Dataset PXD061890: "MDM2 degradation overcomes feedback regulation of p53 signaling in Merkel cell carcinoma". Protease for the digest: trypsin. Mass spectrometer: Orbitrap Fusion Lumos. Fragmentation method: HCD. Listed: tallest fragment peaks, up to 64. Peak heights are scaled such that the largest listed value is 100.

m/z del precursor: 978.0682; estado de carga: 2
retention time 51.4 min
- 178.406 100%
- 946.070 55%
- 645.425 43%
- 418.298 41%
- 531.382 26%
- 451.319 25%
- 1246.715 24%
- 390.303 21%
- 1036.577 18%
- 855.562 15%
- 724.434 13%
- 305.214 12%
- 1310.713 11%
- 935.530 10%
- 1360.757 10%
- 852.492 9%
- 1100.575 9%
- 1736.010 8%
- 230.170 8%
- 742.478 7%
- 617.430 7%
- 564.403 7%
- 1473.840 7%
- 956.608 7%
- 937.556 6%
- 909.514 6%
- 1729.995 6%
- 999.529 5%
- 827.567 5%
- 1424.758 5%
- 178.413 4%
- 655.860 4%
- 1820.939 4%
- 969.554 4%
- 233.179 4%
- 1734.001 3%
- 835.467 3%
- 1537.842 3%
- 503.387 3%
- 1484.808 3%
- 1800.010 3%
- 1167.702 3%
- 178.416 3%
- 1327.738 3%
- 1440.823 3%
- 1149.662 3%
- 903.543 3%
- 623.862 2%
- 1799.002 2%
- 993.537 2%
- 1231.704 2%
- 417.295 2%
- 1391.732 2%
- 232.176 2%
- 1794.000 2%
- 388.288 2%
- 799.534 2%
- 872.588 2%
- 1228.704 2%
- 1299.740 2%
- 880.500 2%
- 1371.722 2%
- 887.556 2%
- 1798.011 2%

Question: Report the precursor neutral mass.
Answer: Applying (m/z − 1.00728) × 2 yields 1954.122 Da.

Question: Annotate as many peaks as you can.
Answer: 305.214 [tag ion], 390.303 [a1], 418.298 [b1], 451.319 [y1], 503.387 [a2], 531.382 [b2], 564.403 [y2], 617.430 [a3], 623.862 [y8-CH4SO++], 645.425 [b3], 655.860 [y8++], 724.434 [y3], 742.478 [b4], 827.567 [a5], 835.467 [y4-NH3], 852.492 [y4], 855.562 [b5], 935.530 [y5-CH4SO], 946.070 [prec-CH4SO++], 956.608 [b6], 969.554 [prec-NH3++], 999.529 [y5], 1036.577 [y6-CH4SO], 1100.575 [y6], 1149.662 [y7-CH4SO], 1167.702 [b8-CH4SO], 1231.704 [b8], 1246.715 [y8-CH4SO], 1310.713 [y8], 1327.738 [b9-CH4SO], 1360.757 [y9-CH4SO], 1391.732 [b9], 1424.758 [y9], 1440.823 [b10-CH4SO], 1473.840 [y10-CH4SO], 1537.842 [y10]

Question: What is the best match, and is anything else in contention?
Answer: (+304.21)-IINPITM(+15.99)QC(+57.02)IK(+304.21)
Probability correct: 0.99

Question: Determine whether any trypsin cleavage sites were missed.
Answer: It has none.

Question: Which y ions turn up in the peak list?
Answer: y1, y2, y3, y4, y5, y6, y8, y9 and y10.

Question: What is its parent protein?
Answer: Polycomb protein EED (EED, O75530), residues 174 to 184.